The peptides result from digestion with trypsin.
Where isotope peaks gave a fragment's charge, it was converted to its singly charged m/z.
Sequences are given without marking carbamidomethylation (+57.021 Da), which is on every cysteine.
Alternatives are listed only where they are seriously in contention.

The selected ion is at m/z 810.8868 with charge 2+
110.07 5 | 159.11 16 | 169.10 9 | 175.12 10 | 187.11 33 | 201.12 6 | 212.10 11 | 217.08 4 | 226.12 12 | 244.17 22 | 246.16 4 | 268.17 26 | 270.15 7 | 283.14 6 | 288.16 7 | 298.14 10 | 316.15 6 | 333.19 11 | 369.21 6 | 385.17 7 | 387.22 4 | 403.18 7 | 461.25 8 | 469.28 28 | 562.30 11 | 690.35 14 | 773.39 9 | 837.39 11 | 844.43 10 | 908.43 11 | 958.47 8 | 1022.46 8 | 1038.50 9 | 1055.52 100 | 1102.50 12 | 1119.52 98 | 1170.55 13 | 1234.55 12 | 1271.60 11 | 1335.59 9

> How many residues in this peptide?
15 residues.

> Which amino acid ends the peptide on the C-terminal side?
R (arginine).

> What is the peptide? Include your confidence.
VSVTDPNAM[Oxidation]QTQSAR [secure, 99%]

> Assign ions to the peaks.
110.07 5 unknown | 159.11 16 a2 | 169.10 9 b2-H2O | 175.12 10 y1 | 187.11 33 b2 | 201.12 6 int VT | 212.10 11 int PN | 217.08 4 int TD | 226.12 12 unknown | 244.17 22 unknown | 246.16 4 y2 | 268.17 26 b3-H2O | 270.15 7 int SVT-H2O | 283.14 6 int PNA | 288.16 7 int SVT | 298.14 10 int VTD-H2O | 316.15 6 int VTD | 333.19 11 y3 | 369.21 6 b4-H2O | 385.17 7 unknown | 387.22 4 b4 | 403.18 7 int SVTD | 461.25 8 y4 | 469.28 28 unknown | 562.30 11 y5 | 690.35 14 y6 | 773.39 9 y7-CH4SO | 837.39 11 y7 | 844.43 10 y8-CH4SO | 908.43 11 y8 | 958.47 8 y9-CH4SO | 1022.46 8 y9 | 1038.50 9 unknown | 1055.52 100 y10-CH4SO | 1102.50 12 y10-NH3 | 1119.52 98 y10 | 1170.55 13 y11-CH4SO | 1234.55 12 y11 | 1271.60 11 y12-CH4SO | 1335.59 9 y12

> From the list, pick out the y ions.
y1, y2, y3, y4, y5, y6, y7, y8, y9, y10, y11 and y12.

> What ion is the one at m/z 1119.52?
The ion observed at m/z 1119.52 is y10. It represents the last 10 residues (PNAMQTQSAR), charge 1+.